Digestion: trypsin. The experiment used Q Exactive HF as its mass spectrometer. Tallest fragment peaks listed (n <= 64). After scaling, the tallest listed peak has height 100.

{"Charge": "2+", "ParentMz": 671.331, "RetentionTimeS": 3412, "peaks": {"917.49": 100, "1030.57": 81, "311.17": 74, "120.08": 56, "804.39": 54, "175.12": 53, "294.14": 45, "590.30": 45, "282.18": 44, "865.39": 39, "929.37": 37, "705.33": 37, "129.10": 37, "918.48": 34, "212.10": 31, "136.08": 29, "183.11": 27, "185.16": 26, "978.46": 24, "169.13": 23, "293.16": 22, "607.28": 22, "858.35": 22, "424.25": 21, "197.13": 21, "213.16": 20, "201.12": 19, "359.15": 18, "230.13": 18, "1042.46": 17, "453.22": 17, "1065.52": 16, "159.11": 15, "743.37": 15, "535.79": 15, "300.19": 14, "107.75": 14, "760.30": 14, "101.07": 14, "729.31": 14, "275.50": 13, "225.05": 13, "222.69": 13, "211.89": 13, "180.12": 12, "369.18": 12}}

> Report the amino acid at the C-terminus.
Arginine [R].

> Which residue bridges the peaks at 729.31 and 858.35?
The step is 129.04; glutamate (E) has residue mass 129.04 and matches it.

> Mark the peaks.
175.12 is y1+, 453.22 is y3+, 729.31 is y5+, 858.35 is y6+, 929.37 is y7+, 1042.46 is y8+, 201.12 is b2+, 300.19 is b3+, 978.46 is y8-CH4SO+, 183.11 is b2-H2O+, 282.18 is b3-H2O+, 120.08 is imm(F)

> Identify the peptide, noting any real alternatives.
LSVIAEM(+15.99)EFMR
Reliability: 95%
Probable second peptide in the scan: NPVILVDAC(+57.02)AIR/2 at m/z 670.87, with 212.10 is b2+, 311.17 is b3+, 424.25 is b4+, 590.30 is y5+, 705.33 is y6+, 804.39 is y7+, 1030.57 is y9+